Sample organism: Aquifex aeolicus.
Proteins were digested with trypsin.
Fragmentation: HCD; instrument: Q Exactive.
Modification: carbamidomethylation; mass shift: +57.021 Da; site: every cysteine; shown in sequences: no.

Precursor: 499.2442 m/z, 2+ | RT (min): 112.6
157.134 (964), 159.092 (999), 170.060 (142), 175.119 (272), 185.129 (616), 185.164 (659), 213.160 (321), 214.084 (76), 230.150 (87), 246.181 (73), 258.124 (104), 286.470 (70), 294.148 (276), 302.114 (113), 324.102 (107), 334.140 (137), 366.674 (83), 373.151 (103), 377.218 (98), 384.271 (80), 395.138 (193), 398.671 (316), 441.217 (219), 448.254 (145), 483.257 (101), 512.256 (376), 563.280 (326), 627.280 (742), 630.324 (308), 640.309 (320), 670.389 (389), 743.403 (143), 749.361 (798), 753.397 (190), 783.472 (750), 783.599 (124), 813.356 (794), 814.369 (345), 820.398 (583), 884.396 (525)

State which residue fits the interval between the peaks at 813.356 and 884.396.
Here the gap is 71.040, a match for alanine (A) with its residue mass of 71.037.

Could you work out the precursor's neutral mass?
Take the m/z, subtract 1.00728, multiply what remains by 2, and you get 996.474 Da.

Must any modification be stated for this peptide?
Yes, this peptide carries oxidation on M7.

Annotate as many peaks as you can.
- y2, 294.148
- y3, 441.217
- y4, 512.256
- y5, 627.280
- y6, 813.356
- y7, 884.396
- b2, 185.129
- y2-CH4SO, 230.150
- y3-CH4SO, 377.218
- y4-CH4SO, 448.254
- y5-CH4SO, 563.280
- y6-CH4SO, 749.361
- y6-NH3(2+), 398.671
- y7-CH4SO, 820.398
- a2, 157.134
- int AW, 258.124
- int WD, 302.114
- int DAF, 334.140
- int AWD, 373.151
- immonium W, 159.092

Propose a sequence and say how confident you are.
IAWDAFM[Oxidation]K
Probability: 99%